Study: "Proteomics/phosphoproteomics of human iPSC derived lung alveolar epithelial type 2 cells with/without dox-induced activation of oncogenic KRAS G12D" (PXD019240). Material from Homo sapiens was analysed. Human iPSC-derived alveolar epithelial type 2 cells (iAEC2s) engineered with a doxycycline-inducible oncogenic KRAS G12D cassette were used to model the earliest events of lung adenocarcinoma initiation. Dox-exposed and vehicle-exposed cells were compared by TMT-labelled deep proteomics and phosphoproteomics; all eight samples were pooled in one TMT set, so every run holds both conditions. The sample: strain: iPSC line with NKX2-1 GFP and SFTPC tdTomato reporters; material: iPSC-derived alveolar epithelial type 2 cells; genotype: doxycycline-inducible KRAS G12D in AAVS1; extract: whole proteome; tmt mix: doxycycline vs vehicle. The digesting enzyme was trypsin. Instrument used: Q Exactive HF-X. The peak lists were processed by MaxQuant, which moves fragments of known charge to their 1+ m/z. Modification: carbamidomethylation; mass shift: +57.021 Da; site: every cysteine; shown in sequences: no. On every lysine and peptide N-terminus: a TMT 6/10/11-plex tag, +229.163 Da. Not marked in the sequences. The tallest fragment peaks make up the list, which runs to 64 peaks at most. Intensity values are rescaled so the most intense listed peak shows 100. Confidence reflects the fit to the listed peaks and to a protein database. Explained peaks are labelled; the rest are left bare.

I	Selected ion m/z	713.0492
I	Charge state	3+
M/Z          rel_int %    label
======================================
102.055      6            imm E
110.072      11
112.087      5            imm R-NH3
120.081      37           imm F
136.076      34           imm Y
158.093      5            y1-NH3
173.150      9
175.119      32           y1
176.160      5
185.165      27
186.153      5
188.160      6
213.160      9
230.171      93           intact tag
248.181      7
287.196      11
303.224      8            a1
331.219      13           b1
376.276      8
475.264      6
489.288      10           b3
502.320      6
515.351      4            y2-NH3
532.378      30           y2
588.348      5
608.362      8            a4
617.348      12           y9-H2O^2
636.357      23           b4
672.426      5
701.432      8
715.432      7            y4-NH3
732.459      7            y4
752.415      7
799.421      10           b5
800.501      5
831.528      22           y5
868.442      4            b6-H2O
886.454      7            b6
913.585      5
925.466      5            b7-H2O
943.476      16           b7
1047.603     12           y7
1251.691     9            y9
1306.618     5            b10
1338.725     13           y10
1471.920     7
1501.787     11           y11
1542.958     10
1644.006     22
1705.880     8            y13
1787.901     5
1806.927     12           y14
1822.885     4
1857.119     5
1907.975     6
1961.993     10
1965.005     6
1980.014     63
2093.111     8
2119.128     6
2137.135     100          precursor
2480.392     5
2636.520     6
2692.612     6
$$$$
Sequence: TTGFYSGFSEVAEKR [99%]
Mods: only the fixed ones | Formula: C91[13C]8H151N21[15N]2O29 | Precursor error: +0.0 ppm | Explained intensity: 64% | Bonds covered: 12 of 14 | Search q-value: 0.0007 | Precursor neutral mass: 2136.126 Da